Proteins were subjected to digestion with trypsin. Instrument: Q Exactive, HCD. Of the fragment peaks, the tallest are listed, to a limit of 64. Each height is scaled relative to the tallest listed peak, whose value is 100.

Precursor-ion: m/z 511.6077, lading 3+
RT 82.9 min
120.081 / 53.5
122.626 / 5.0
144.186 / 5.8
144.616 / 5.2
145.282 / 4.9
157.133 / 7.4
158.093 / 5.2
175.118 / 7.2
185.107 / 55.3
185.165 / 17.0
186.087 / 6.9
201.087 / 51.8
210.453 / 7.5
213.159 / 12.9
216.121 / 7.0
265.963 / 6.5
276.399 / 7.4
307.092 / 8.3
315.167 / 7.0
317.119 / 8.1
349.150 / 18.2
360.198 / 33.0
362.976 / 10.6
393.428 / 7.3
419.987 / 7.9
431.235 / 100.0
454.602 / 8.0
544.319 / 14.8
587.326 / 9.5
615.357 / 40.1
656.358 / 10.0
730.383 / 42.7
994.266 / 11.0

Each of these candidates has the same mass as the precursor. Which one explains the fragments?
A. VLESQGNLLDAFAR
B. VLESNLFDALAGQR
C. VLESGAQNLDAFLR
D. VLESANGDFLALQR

Answer: B, VLESNLFDALAGQR. Matched ions (b and y): 2 for A, 9 for B, 2 for C and 2 for D.

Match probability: 0.99
Ions assigned:
120.08 Imm-F
158.09 y1-17
175.12 y1
185.17 a2
186.09 int. GQ
213.16 b2
216.12 y4^2+
315.17 int. SNL
360.20 y3
431.24 y4
544.32 y5
615.36 y6
656.36 b6
730.38 y7